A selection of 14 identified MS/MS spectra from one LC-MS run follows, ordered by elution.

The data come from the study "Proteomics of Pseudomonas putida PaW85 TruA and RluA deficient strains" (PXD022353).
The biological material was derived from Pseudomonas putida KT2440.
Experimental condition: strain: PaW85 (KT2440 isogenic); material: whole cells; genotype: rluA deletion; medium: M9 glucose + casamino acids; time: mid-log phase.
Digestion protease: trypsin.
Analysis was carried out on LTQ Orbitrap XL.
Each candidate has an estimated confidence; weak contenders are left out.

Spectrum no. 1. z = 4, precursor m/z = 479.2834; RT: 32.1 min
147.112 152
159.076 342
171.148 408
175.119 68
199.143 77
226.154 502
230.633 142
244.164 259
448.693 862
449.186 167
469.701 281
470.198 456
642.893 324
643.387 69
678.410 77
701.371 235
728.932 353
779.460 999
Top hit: SAVVTTAPKPHKVEPKPK
Match confidence: fairly high
Chemical formula: C87H148N24O24
Theoretical neutral mass: 1913.1098 Da
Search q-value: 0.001
Taxon: Pseudomonas putida
Annotated peaks:
147.112 152 y1+
159.076 342 b2+
171.148 408 internal VV-CO
175.119 68 none
199.143 77 internal VV
226.154 502 y2-H2O+
230.633 142 none
244.164 259 y2+
448.693 862 none
449.186 167 none
469.701 281 none
470.198 456 none
642.893 324 y11++
643.387 69 none
678.410 77 y12++
701.371 235 none
728.932 353 y13++
779.460 999 y14++

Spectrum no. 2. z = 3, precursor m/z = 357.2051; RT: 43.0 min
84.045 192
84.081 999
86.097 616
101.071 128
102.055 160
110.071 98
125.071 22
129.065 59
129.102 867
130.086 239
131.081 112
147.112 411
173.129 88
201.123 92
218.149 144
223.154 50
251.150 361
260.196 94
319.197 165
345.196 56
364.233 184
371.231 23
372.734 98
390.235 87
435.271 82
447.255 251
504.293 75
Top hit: LHLASTGATAK
Match confidence: high
Chemical formula: C46H80N14O15
Theoretical neutral mass: 1068.5928 Da
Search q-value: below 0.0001
Taxon: Pseudomonas putida
Annotated peaks:
84.045 192 none
84.081 999 K-NH3 immonium
86.097 616 L/I immonium
101.071 128 internal GA-CO
102.055 160 none
110.071 98 H immonium
125.071 22 none
129.065 59 internal GA
129.102 867 y1-H2O+
130.086 239 y1-NH3+
131.081 112 none
147.112 411 y1+
173.129 88 none
201.123 92 y2-NH3+
218.149 144 y2+
223.154 50 a2+
251.150 361 b2+
260.196 94 none
319.197 165 y3+
345.196 56 none
364.233 184 b3+
371.231 23 none
372.734 98 none
390.235 87 y4+
435.271 82 b4+
447.255 251 y5+
504.293 75 b5-H2O+

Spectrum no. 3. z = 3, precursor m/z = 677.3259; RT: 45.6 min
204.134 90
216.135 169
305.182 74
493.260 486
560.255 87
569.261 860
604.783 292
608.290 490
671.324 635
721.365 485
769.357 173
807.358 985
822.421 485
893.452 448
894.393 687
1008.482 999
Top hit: FRTESGESKDATIDTSTGK
Match confidence: high
Chemical formula: C83H136N24O35
Theoretical neutral mass: 2028.9600 Da
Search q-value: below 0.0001
Taxon: Pseudomonas putida
Annotated peaks:
204.134 90 y2+
216.135 169 internal SK
305.182 74 y3+
493.260 486 y5+
560.255 87 b10-H2O++
569.261 860 b10++
604.783 292 b11++
608.290 490 y6+
671.324 635 precursor-H2O+++
721.365 485 y7+
769.357 173 b14++
807.358 985 b7+
822.421 485 y8+
893.452 448 y9+
894.393 687 b8+
1008.482 999 y10+

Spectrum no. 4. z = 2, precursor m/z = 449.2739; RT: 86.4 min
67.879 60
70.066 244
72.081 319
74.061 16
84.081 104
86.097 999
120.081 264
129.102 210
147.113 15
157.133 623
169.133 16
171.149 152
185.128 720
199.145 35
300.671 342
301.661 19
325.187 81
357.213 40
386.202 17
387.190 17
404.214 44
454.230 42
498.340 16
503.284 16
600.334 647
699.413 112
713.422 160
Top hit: ALLPVQEK
Match confidence: high
Chemical formula: C41H72N10O12
Theoretical neutral mass: 896.5331 Da
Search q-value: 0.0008
Taxon: Pseudomonas putida
Annotated peaks:
67.879 60 none
70.066 244 P immonium
72.081 319 V immonium
74.061 16 none
84.081 104 K-NH3 immonium
86.097 999 L/I immonium
120.081 264 none
129.102 210 y1-H2O+
147.113 15 y1+
157.133 623 a2+
169.133 16 none
171.149 152 none
185.128 720 b2+
199.145 35 none
300.671 342 y5++
301.661 19 none
325.187 81 internal PVQ
357.213 40 y6++
386.202 17 y3-H2O+
387.190 17 y3-NH3+
404.214 44 y3+
454.230 42 internal PVQE
498.340 16 none
503.284 16 y4+
600.334 647 y5+
699.413 112 none
713.422 160 y6+

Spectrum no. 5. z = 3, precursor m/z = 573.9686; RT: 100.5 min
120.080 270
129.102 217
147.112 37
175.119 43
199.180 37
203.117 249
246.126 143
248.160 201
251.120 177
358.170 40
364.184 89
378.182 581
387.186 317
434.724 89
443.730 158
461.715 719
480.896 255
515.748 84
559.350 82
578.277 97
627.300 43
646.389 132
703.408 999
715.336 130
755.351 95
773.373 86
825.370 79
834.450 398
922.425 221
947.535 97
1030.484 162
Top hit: EAAHHVQLMGSGTILR
Match confidence: fairly high
Chemical formula: C73H122N24O22S
Theoretical neutral mass: 1718.8886 Da
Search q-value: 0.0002
Taxon: Pseudomonas putida
Annotated peaks:
120.080 270 none
129.102 217 none
147.112 37 none
175.119 43 y1+
199.180 37 none
203.117 249 none
246.126 143 none
248.160 201 none
251.120 177 none
358.170 40 none
364.184 89 none
378.182 581 b7-H2O++
387.186 317 b7++
434.724 89 b8-H2O++
443.730 158 b8++
461.715 719 none
480.896 255 none
515.748 84 none
559.350 82 y5+
578.277 97 none
627.300 43 b6-H2O+
646.389 132 y6+
703.408 999 y7+
715.336 130 none
755.351 95 b7-H2O+
773.373 86 b7+
825.370 79 none
834.450 398 y8+
922.425 221 none
947.535 97 y9+
1030.484 162 none

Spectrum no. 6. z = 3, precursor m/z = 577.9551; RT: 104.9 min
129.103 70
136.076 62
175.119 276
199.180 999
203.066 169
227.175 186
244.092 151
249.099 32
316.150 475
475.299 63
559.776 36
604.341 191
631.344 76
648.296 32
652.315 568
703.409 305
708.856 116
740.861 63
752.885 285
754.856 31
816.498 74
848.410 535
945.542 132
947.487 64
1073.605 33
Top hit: SDLIGGAGNVSLDDKDR
Match confidence: high
Chemical formula: C70H118N22O29
Theoretical neutral mass: 1730.8435 Da
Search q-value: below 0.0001
Taxon: Pseudomonas putida
Annotated peaks:
129.103 70 none
136.076 62 none
175.119 276 y1+
199.180 999 none
203.066 169 b2+
227.175 186 none
244.092 151 none
249.099 32 none
316.150 475 b3+
475.299 63 none
559.776 36 y10++
604.341 191 none
631.344 76 none
648.296 32 y5+
652.315 568 y13++
703.409 305 none
708.856 116 y14++
740.861 63 none
752.885 285 none
754.856 31 none
816.498 74 none
848.410 535 y7+
945.542 132 none
947.487 64 y8+
1073.605 33 none
Further peaks fit a co-eluting peptide: LIDQSTQEIVETAKR [z=3] - b2+ 227.175, y4+ 475.299, y5+ 604.341, y6+ 703.409, y7+ 816.498

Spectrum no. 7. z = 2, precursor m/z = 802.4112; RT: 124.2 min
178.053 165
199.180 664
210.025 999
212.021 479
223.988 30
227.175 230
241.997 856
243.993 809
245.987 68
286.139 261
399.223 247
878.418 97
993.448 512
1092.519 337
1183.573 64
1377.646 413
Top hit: LIGDLVDDTTNAQTK
Match confidence: fairly high
Chemical formula: C67H114N18O27
Theoretical neutral mass: 1602.8101 Da
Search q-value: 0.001
Taxon: Pseudomonas putida
Annotated peaks:
178.053 165 none
199.180 664 a2+
210.025 999 none
212.021 479 none
223.988 30 none
227.175 230 b2+
241.997 856 none
243.993 809 none
245.987 68 none
286.139 261 internal IGD
399.223 247 b4+
878.418 97 y8+
993.448 512 y9+
1092.519 337 y10+
1183.573 64 none
1377.646 413 y13+

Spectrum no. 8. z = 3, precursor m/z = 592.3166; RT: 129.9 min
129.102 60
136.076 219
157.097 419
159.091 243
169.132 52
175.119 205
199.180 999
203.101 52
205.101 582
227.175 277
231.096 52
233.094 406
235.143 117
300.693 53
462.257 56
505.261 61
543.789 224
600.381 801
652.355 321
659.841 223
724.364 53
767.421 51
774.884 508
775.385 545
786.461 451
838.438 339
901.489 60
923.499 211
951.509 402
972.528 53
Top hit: ILTEGSTTADWPLSRK
Match confidence: fairly high
Chemical formula: C78H127N21O26
Theoretical neutral mass: 1773.9261 Da
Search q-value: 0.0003
Taxon: Pseudomonas putida
Annotated peaks:
129.102 60 y1-H2O+
136.076 219 none
157.097 419 none
159.091 243 W immonium
169.132 52 none
175.119 205 none
199.180 999 a2+
203.101 52 internal TT
205.101 582 none
227.175 277 b2+
231.096 52 internal TE
233.094 406 none
235.143 117 none
300.693 53 y5++
462.257 56 none
505.261 61 none
543.789 224 none
600.381 801 y5+
652.355 321 none
659.841 223 y12++
724.364 53 y13++
767.421 51 none
774.884 508 y14++
775.385 545 y14++ M+1
786.461 451 y6+
838.438 339 none
901.489 60 y7+
923.499 211 none
951.509 402 none
972.528 53 y8+

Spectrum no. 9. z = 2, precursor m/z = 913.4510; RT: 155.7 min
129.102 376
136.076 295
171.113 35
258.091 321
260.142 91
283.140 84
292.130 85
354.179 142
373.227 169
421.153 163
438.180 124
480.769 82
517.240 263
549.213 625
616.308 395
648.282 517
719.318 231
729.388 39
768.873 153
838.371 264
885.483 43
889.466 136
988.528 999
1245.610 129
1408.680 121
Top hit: MKLPGGAAYVPC[+57.0215]YQVAT
Match confidence: fairly high
Chemical formula: C82H128N20O23S2
Theoretical neutral mass: 1824.8903 Da
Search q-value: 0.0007
Taxon: Pseudomonas putida
Annotated peaks:
129.102 376 none
136.076 295 Y immonium
171.113 35 internal VA
258.091 321 internal PC[+57.0215]
260.142 91 b2+
283.140 84 internal PGGA
292.130 85 internal YQ
354.179 142 internal PGGAA
373.227 169 b3+
421.153 163 internal PC[+57.0215]Y
438.180 124 none
480.769 82 none
517.240 263 internal PGGAAY
549.213 625 internal PC[+57.0215]YQ
616.308 395 none
648.282 517 internal PC[+57.0215]YQV
719.318 231 internal PC[+57.0215]YQVA
729.388 39 none
768.873 153 b14++
838.371 264 y7+
885.483 43 none
889.466 136 b9+
988.528 999 b10+
1245.610 129 b12+
1408.680 121 b13+

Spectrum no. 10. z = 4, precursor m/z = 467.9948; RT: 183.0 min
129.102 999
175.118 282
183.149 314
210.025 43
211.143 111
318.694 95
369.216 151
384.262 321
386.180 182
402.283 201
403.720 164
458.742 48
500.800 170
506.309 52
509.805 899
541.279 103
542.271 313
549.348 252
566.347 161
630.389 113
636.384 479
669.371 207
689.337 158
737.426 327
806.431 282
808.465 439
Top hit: DRNVGFVFQHYALFR
Match confidence: high
Chemical formula: C88H125N25O21
Theoretical neutral mass: 1867.9482 Da
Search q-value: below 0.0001
Taxon: Pseudomonas putida
Annotated peaks:
129.102 999 none
175.118 282 y1+
183.149 314 none
210.025 43 none
211.143 111 none
318.694 95 none
369.216 151 none
384.262 321 none
386.180 182 b3+
402.283 201 none
403.720 164 y6++
458.742 48 none
500.800 170 none
506.309 52 y4+
509.805 899 none
541.279 103 y8++
542.271 313 b5+
549.348 252 none
566.347 161 none
630.389 113 none
636.384 479 none
669.371 207 y5+
689.337 158 b6+
737.426 327 none
806.431 282 y6+
808.465 439 none

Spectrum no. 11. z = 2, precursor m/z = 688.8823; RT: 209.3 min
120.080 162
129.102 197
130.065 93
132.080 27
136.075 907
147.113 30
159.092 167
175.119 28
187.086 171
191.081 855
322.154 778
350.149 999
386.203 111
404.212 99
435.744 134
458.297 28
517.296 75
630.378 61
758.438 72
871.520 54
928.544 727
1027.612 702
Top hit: YWVGLQLLEQK
Match confidence: high
Chemical formula: C66H101N15O17
Theoretical neutral mass: 1375.7500 Da
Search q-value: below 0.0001
Taxon: Pseudomonas putida
Annotated peaks:
120.080 162 none
129.102 197 y1-H2O+
130.065 93 none
132.080 27 none
136.075 907 Y immonium
147.113 30 y1+
159.092 167 W immonium
175.119 28 none
187.086 171 none
191.081 855 none
322.154 778 a2+
350.149 999 b2+
386.203 111 y3-H2O+
404.212 99 y3+
435.744 134 none
458.297 28 none
517.296 75 y4+
630.378 61 y5+
758.438 72 y6+
871.520 54 y7+
928.544 727 y8+
1027.612 702 y9+

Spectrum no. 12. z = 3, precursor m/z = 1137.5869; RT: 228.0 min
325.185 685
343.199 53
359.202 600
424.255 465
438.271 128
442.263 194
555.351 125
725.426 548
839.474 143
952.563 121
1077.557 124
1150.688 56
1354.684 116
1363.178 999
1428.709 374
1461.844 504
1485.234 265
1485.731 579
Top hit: GVVSVIMPVEDMPHDANGTPVDVVLNPLGVPSR
Match confidence: fairly high
Chemical formula: C149H244N40O47S2
Theoretical neutral mass: 3409.7374 Da
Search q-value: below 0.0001
Taxon: Pseudomonas putida
Annotated peaks:
325.185 685 b4-H2O+
343.199 53 b4+
359.202 600 y3+
424.255 465 b5-H2O+
438.271 128 internal LNPL
442.263 194 b5+
555.351 125 b6+
725.426 548 y7+
839.474 143 y8+
952.563 121 y9+
1077.557 124 y21++
1150.688 56 y11+
1354.684 116 b13+
1363.178 999 y26++
1428.709 374 y27++
1461.844 504 y14+
1485.234 265 y28++
1485.731 579 y28++ M+1

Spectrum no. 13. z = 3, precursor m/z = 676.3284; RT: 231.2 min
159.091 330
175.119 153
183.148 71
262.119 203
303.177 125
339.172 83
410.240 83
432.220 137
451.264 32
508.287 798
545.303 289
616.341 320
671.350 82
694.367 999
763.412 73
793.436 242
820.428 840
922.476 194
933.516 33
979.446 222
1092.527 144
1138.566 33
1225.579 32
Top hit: FNPLAQMSSEEVWGYIR
Match confidence: high
Chemical formula: C92H135N23O27S
Theoretical neutral mass: 2025.9618 Da
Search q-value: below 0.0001
Taxon: Pseudomonas putida
Annotated peaks:
159.091 330 W immonium
175.119 153 y1+
183.148 71 none
262.119 203 b2+
303.177 125 none
339.172 83 y5-NH3++
410.240 83 internal PLAQ
432.220 137 none
451.264 32 y3+
508.287 798 y4+
545.303 289 none
616.341 320 none
671.350 82 b6+
694.367 999 y5+
763.412 73 none
793.436 242 y6+
820.428 840 none
922.476 194 y7+
933.516 33 none
979.446 222 none
1092.527 144 none
1138.566 33 none
1225.579 32 y10+

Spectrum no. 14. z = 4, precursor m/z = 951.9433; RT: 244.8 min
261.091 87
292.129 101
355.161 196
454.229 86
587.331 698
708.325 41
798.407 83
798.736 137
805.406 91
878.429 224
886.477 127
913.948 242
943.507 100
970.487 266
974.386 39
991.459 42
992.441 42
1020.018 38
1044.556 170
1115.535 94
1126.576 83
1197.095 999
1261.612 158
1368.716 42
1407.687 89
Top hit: EMIEEMASAYQEPEQVIAWYYKNDQQLNEVR
Match confidence: fairly high
Chemical formula: C167H250N42O56S2
Theoretical neutral mass: 3803.7447 Da
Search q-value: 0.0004
Taxon: Pseudomonas putida
Annotated peaks:
261.091 87 b2+
292.129 101 internal YQ
355.161 196 internal QEP
454.229 86 internal PEQV
587.331 698 none
708.325 41 none
798.407 83 y19+++
798.736 137 y19+++ M+1
805.406 91 none
878.429 224 y13++
886.477 127 y7+
913.948 242 y14++
943.507 100 none
970.487 266 y15++
974.386 39 b9-H2O+
991.459 42 none
992.441 42 none
1020.018 38 y16++
1044.556 170 none
1115.535 94 y9+
1126.576 83 none
1197.095 999 y19++
1261.612 158 y20++
1368.716 42 none
1407.687 89 none